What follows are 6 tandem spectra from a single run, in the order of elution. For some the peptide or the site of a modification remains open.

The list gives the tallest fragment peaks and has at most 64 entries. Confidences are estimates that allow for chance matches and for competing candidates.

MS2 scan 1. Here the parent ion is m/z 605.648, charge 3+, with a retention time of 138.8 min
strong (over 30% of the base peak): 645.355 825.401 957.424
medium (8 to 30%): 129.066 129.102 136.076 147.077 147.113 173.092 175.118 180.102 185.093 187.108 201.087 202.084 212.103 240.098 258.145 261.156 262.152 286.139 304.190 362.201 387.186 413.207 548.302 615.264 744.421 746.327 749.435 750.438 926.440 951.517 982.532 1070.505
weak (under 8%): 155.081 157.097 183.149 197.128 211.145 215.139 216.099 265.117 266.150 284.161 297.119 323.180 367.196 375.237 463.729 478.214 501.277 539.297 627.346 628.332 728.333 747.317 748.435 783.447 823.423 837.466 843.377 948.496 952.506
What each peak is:
645.355,y6
825.401,b17-H2O^2
957.424,b10
129.102,y1-H2O
362.201,y3
129.066,b2
187.108,internal SV
746.327,b8
147.113,y1
173.092,y3-NH3^2
212.103,internal PN
1070.505,b11
548.302,y5
258.145,internal KE
185.093,internal PS
261.156,y2
744.421,y7
627.346,y6-H2O
628.332,y6-NH3
728.333,b8-H2O
284.161,internal VPS
843.377,b9
266.150,internal VPS-H2O
157.097,internal PS-CO
323.180,y6^2
197.128,internal VP
216.099,b3
Proposed peptide: GASGTKEDPNLVPSVTNK as its M+1 isotope
Assignment confidence: near certain
Lower-ranked matches: none
Molecular formula: C76H128N22O29

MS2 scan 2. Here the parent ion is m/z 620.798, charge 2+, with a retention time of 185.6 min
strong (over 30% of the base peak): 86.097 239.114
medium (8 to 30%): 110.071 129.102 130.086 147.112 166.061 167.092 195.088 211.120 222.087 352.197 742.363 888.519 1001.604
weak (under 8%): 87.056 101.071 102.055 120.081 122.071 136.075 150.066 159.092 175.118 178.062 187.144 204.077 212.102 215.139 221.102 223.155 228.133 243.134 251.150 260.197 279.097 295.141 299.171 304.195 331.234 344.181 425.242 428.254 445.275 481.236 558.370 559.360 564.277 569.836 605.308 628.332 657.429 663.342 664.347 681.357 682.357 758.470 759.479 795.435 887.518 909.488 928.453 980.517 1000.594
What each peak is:
86.097,immonium L/I
110.071,immonium H
742.363,y6
605.308,y5
212.102,b2
175.118,y1
87.056,a1
159.092,immonium W
295.141,b3-H2O
Proposed peptide: NPTWHC(+58.01)IVGR
Assignment confidence: likely
Lower-ranked matches: none

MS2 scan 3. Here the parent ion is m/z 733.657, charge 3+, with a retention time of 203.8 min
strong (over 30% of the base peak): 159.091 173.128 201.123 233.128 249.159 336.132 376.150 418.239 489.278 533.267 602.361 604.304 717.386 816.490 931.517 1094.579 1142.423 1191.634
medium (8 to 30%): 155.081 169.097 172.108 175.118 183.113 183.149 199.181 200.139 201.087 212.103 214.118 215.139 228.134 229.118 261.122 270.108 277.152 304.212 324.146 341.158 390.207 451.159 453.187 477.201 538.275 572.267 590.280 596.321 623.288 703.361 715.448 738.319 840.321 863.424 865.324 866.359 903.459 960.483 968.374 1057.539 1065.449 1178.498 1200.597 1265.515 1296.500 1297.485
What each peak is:
604.304,y6
717.386,y7
159.091,immonium W
418.239,y4
533.267,y5
1142.423,b9
1057.539,y10
175.118,y1
324.146,b2
960.483,y9
1296.500,b11
341.158,internal PGW
903.459,y8
738.319,b6
172.108,y3-H2O^2
623.288,b5
453.187,b3
270.108,internal DPG
Proposed peptide: WHEGLDQC(+58.01)DPGWLADGSVR
Assignment confidence: near certain
Lower-ranked matches: none
Molecular formula: C95H135N27O32S

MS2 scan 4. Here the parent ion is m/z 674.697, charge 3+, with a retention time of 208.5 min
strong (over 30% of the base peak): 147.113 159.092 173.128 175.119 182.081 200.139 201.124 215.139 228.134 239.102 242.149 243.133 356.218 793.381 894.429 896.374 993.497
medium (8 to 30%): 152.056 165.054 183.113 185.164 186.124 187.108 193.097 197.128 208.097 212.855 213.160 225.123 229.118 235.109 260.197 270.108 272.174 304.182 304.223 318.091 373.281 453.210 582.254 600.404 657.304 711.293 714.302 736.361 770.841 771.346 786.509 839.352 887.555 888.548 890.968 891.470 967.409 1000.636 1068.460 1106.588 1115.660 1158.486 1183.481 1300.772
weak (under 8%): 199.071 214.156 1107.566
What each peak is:
242.149,b2
147.113,y1
225.123,b2-NH3
260.197,y2
887.555,y8
891.470,y16^2 M+1
786.509,y7
373.281,y3
1115.660,y10
890.968,y16^2
600.404,y5
1000.636,y9
1300.772,y12
214.156,a2
Proposed peptide: IQSDDYGKDLTSVNILLK
Assignment confidence: near certain
Lower-ranked matches: none
Molecular formula: C89H148N22O31

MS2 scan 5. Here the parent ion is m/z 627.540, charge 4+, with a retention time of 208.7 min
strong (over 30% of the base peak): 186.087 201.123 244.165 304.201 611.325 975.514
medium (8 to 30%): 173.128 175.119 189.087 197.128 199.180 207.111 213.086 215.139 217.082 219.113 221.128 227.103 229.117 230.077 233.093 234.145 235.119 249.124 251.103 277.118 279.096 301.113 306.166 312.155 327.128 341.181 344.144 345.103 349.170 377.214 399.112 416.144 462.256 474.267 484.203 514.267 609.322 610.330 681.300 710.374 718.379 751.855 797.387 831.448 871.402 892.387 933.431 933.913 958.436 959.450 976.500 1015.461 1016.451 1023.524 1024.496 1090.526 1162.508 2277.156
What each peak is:
611.325,y5
186.087,b2
1015.461,y9
399.112,b4-NH3
175.119,y1
751.855,y13^2
344.144,internal DDL
341.181,internal PDK
514.267,y4
249.124,y4-NH3^2
377.214,y3
345.103,internal NDD
306.166,y5^2
301.113,b3
871.402,y7
958.436,y8
416.144,b4
933.431,y16^2
Proposed peptide: ANDDLLSEFPDKFGSC(+58.01)VPHTTR
Assignment confidence: near certain
Lower-ranked matches: none
Molecular formula: C108H163N29O38S

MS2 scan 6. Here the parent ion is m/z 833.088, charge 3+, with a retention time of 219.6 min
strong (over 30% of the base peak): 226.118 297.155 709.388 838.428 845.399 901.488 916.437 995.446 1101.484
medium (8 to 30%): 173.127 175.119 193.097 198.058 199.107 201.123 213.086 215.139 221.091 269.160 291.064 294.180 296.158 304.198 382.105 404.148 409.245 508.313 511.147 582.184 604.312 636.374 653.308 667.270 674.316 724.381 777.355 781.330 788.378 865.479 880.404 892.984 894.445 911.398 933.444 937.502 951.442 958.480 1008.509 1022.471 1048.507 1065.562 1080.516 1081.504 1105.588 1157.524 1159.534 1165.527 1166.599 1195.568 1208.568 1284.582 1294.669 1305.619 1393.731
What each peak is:
901.488,y17^2
838.428,y8
709.388,y7
937.502,y9
1166.599,y11
294.180,y2
508.313,y4
636.374,internal PPTLVQ
404.148,internal C(+58.01)EI
193.097,a2
511.147,b4
382.105,b3
892.984,y17-NH3^2
221.091,b2
409.245,internal PPTL
296.158,internal PPT
1294.669,y12
1393.731,y13
1065.562,y10
Proposed peptide: GYC(+58.01)EIAPPTLVQTQVEGGSTLFK as its M+1 isotope
Assignment confidence: near certain
Lower-ranked matches: none
Molecular formula: C111H174N26O37S

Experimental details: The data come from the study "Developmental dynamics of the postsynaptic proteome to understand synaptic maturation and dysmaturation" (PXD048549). Species listed for the study: Callithrix jacchus and Mus musculus. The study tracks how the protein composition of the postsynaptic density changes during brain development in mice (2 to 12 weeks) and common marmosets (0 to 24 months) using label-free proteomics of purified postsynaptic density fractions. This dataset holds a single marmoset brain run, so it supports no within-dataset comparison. Experimental condition: health: normal; time: adult; extract: postsynaptic density fraction. Enzymatic digestion was performed using trypsin. Mass spectrometer Q Exactive HF-X, fragmentation HCD.